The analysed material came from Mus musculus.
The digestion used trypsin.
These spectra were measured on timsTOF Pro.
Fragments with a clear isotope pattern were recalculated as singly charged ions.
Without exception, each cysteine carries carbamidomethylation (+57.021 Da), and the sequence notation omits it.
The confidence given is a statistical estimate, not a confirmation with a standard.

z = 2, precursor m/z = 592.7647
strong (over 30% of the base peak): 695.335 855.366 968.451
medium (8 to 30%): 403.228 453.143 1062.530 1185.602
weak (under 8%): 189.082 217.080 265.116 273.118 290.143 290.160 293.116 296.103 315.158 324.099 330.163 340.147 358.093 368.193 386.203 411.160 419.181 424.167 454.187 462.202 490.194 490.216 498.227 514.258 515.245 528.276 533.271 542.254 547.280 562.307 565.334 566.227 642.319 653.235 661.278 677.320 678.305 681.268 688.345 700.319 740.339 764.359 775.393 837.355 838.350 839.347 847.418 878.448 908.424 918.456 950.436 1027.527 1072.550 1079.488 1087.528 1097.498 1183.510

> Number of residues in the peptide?
It contains 9 residues.

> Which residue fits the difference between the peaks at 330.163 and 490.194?
The step is 160.031; cysteine (C) with carbamidomethylation has residue mass 160.031 and matches it.

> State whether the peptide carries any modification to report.
No reportable modification.

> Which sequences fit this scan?
1. SELCYELDR | secure

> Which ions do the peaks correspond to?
{"855.366": "y6", "695.335": "y5", "968.451": "y7", "403.228": "y3", "453.143": "CYE internal", "514.258": "y4-H2O", "515.245": "y4-NH3", "273.118": "y2-NH3", "678.305": "y5-NH3", "330.163": "b3", "566.227": "ELCY internal", "217.080": "b2", "324.099": "CY internal", "386.203": "y3-NH3", "677.320": "y5-H2O", "290.143": "y2", "462.202": "a4", "950.436": "y7-H2O", "1079.488": "y8-H2O", "296.103": "CY-CO internal", "490.194": "b4", "419.181": "y6-H2O++", "838.350": "y6-NH3", "837.355": "y6-H2O", "1097.498": "y8"}

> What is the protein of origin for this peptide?
Tektin-5 (Tekt5, G5E8A8), residues 154 to 162.

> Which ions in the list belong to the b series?
b2, b3 and b4.